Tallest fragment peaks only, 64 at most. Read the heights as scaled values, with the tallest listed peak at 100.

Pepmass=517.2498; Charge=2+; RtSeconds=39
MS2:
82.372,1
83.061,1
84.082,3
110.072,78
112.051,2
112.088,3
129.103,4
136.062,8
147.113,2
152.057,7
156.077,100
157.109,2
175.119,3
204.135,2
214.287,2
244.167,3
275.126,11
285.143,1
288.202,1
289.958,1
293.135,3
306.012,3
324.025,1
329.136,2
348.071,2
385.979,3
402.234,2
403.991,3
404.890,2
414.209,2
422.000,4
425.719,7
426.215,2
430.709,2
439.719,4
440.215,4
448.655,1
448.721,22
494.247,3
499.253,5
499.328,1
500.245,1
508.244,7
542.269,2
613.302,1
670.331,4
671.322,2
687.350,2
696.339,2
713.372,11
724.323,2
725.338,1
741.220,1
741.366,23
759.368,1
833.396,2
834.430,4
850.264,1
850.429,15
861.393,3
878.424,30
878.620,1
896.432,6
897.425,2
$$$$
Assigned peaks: 156.077 (y1), 293.135 (y2), 414.209 (b3), 542.269 (b4), 613.302 (b5), 670.331 (b6), 741.366 (b7), 878.424 (b8), 439.719 (b8^2), 275.126 (y2-H2O), 861.393 (b8-NH3), 430.709 (b8-H2O^2), 713.372 (a7), 850.429 (a8), 508.244 (precursor-H2O^2), 110.072 (imm. H), 112.088 (imm. R-NH3)
Putative peptide: RQEQAGAHH (99%)
PTMs: none
Theoretical neutral mass: 1032.4849 Da
Cleavages seen: 6 of 8
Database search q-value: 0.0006
Protein: Cytochrome c oxidase assembly factor 4 homolog, mitochondrial (COA4, Q9NYJ1)
Protein positions: 79-87
Organism: Homo sapiens
Neutral mass: 1032.485 Da
Residues whose order the peaks leave open: R1-E3

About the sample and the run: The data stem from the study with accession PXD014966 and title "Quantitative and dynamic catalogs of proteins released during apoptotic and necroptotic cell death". The sample is from Homo sapiens. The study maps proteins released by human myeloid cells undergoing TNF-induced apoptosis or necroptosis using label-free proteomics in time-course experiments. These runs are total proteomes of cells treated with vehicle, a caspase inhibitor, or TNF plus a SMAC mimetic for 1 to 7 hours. Experimental condition: time: 3 h; method: label-free. Protease: trypsin. Fragmentation | HCD.